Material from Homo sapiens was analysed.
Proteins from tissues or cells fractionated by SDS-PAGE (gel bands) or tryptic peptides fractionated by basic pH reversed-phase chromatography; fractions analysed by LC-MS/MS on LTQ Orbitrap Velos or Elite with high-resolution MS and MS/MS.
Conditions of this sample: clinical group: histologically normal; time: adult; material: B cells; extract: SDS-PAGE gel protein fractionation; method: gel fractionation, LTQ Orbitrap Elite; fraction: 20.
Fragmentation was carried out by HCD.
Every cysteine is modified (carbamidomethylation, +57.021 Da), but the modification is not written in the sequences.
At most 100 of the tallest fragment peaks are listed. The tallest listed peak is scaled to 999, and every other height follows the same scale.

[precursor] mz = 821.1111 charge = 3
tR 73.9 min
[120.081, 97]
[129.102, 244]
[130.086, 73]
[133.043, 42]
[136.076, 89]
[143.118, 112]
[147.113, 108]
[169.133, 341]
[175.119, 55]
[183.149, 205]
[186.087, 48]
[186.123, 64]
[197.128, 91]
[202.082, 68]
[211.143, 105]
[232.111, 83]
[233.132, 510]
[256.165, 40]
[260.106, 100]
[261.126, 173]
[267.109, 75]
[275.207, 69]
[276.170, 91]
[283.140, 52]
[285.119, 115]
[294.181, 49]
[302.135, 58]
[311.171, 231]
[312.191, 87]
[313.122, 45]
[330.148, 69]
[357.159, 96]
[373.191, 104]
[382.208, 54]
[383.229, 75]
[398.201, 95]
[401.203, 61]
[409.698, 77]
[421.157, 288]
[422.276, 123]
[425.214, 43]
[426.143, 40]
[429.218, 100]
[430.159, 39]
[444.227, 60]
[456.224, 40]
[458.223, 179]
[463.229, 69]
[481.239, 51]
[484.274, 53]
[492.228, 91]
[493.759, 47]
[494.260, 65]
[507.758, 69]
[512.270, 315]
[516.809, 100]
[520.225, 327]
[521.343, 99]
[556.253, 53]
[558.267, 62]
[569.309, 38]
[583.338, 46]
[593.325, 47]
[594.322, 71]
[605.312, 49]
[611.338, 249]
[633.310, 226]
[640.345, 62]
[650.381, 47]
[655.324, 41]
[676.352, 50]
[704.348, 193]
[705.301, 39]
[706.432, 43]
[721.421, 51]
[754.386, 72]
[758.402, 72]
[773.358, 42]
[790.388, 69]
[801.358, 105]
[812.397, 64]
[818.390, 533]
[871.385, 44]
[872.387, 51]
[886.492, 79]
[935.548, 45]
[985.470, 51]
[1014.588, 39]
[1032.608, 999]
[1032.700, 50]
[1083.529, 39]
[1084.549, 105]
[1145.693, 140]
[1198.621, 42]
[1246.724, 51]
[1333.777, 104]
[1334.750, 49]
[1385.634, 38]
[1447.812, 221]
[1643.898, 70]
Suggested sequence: M[Oxidation]ICVIANPVNSTIPITAEVFKK [99%]
Elemental formula: C110H185N27O32S2
Error: -0.2 ppm
Matched intensity: 71%
Bonds covered: 17 of 21
Measured neutral mass: 2460.311 Da
Peak identities: 120.08 is F immonium, 129.10 is y1-H2O, 130.09 is y1-NH3, 133.04 is C(cam) immonium, 147.11 is y1, 183.15 is int(IP-CO), 186.09 is int(AN), 197.13 is b2-CH4SO, 202.08 is int(NS), 211.14 is int(IP), 232.11 is int(CV-CO), 233.13 is a2, 260.11 is int(CV), 261.13 is b2, 275.21 is y2, 276.17 is int(FK), 283.14 is int(ANP), 294.18 is int(TIP-H2O), 302.14 is int(TAE), 311.17 is int(NPV), 312.19 is int(TIP), 357.16 is b3-CH4SO, 373.19 is int(ICV), 382.21 is int(ANPV), 383.23 is int(PITA), 398.20 is int(PVNS), 401.20 is int(TAEV), 421.16 is b3, 422.28 is y3, 425.21 is int(NPVN), 444.23 is int(CVIA), 456.22 is b4-CH4SO, 492.23 is a4, 512.27 is int(PITAE), 516.81 is y9++, 520.23 is b4, 521.34 is y4, 569.31 is b5-CH4SO, 605.31 is a5, 611.34 is int(PITAEV), 633.31 is b5, 640.35 is b6-CH4SO, 650.38 is y5, 676.35 is a6, 704.35 is b6, 721.42 is y6, 754.39 is b7-CH4SO, 801.36 is b7-NH3, 818.39 is b7, 935.55 is y8, 1014.59 is y9-H2O, 1032.61 is y9, 1145.69 is y10, 1333.78 is y12, 1447.81 is y13